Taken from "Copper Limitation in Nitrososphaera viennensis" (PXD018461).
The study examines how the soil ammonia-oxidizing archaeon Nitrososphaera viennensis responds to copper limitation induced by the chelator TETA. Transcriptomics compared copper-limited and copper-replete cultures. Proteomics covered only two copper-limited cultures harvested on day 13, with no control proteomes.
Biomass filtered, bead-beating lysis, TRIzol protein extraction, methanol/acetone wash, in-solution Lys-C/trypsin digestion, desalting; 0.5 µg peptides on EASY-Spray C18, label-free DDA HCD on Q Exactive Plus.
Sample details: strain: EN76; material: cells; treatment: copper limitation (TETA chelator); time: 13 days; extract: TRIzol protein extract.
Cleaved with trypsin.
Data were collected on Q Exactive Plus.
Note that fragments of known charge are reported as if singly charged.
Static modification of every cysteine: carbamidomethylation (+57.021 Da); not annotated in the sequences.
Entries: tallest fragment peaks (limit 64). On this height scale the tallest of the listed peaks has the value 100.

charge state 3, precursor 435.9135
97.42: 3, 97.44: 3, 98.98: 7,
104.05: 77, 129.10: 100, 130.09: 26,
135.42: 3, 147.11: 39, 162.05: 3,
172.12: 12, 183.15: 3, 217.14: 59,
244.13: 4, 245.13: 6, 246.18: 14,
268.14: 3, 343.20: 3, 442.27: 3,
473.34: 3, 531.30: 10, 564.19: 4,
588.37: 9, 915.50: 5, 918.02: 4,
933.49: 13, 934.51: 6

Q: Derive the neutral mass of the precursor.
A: Neutral mass = 3 × (m/z − 1.00728) = 1304.719 Da.

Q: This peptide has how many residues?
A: Number of residues: 11.

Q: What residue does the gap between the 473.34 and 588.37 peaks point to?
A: The peaks are 115.03 apart, matching aspartate (D) with residue mass 115.03.

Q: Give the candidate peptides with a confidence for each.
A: MLKDMVDKVVK, probability 99%

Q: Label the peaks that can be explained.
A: [(129.10, "y1-H2O"), (104.05, "imm. M"), (217.14, "a2"), (147.11, "y1"), (130.09, "y1-NH3"), (246.18, "y2"), (933.49, "y8"), (531.30, "y9^2"), (588.37, "y5"), (245.13, "b2"), (915.50, "y8-H2O"), (244.13, "int. KD"), (343.20, "int. VDK"), (473.34, "y4"), (442.27, "int. VDKV")]

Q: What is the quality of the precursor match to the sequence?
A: m/z (calc) = 435.9138; error = -0.7 ppm.